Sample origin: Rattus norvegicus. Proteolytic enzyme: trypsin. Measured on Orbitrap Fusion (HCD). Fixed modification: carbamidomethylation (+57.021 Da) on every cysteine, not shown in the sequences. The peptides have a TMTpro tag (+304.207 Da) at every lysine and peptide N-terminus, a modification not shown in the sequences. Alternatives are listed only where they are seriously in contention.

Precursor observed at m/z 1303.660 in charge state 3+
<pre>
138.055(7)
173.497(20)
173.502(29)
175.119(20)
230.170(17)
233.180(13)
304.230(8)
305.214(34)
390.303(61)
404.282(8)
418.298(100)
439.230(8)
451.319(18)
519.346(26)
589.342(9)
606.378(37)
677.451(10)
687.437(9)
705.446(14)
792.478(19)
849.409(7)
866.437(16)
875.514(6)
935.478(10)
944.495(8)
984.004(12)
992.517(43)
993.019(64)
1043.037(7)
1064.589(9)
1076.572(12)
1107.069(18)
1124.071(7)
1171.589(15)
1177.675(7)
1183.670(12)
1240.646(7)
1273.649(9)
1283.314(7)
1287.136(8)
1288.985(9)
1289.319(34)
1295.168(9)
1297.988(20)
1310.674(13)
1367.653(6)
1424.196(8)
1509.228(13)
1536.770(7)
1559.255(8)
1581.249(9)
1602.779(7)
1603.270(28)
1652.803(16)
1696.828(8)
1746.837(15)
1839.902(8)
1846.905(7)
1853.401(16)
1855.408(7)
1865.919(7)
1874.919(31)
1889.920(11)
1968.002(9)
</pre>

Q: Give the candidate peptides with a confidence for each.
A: ITSVSTGNLCTEEQTPPPRPEAYPIPTQTYTR
Conf.: very high, 99%

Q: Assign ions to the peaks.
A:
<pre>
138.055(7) [unknown]
173.497(20) [unknown]
173.502(29) [unknown]
175.119(20) [y1]
230.170(17) [unknown]
233.180(13) [unknown]
304.230(8) [unknown]
305.214(34) [cleaved tag]
390.303(61) [a1]
404.282(8) [unknown]
418.298(100) [b1]
439.230(8) [y3]
451.319(18) [unknown]
519.346(26) [b2]
589.342(9) [unknown]
606.378(37) [b3]
677.451(10) [a4]
687.437(9) [b4-H2O]
705.446(14) [b4]
792.478(19) [b5]
849.409(7) [y7-NH3]
866.437(16) [y7]
875.514(6) [b6-H2O]
935.478(10) [y16-NH3++]
944.495(8) [unknown]
984.004(12) [y17-NH3++]
992.517(43) [y17++]
993.019(64) [y17++ isotope]
1043.037(7) [y18++]
1064.589(9) [b8]
1076.572(12) [y9]
1107.069(18) [y19++]
1124.071(7) [unknown]
1171.589(15) [y20++]
1177.675(7) [b9]
1183.670(12) [unknown]
1240.646(7) [unknown]
1273.649(9) [unknown]
1283.314(7) [unknown]
1287.136(8) [unknown]
1288.985(9) [unknown]
1289.319(34) [unknown]
1295.168(9) [unknown]
1297.988(20) [p-NH3+++]
1310.674(13) [y11]
1367.653(6) [unknown]
1424.196(8) [unknown]
1509.228(13) [unknown]
1536.770(7) [y13]
1559.255(8) [y27++]
1581.249(9) [unknown]
1602.779(7) [y28++]
1603.270(28) [unknown]
1652.803(16) [unknown]
1696.828(8) [b13]
1746.837(15) [unknown]
1839.902(8) [unknown]
1846.905(7) [unknown]
1853.401(16) [unknown]
1855.408(7) [unknown]
1865.919(7) [unknown]
1874.919(31) [unknown]
1889.920(11) [unknown]
1968.002(9) [unknown]
</pre>

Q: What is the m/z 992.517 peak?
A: The ion observed at m/z 992.517 is y17++. It represents the last 17 residues (PPPRPEAYPIPTQTYTR), charge 2+.

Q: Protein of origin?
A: Afadin (Afdn, O35889), residues 1204 to 1235; it is shared, with other genes numbering 1.

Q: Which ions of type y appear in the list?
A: y1, y3, y7, y9, y11, y13, y17, y18, y19, y20, y27 and y28.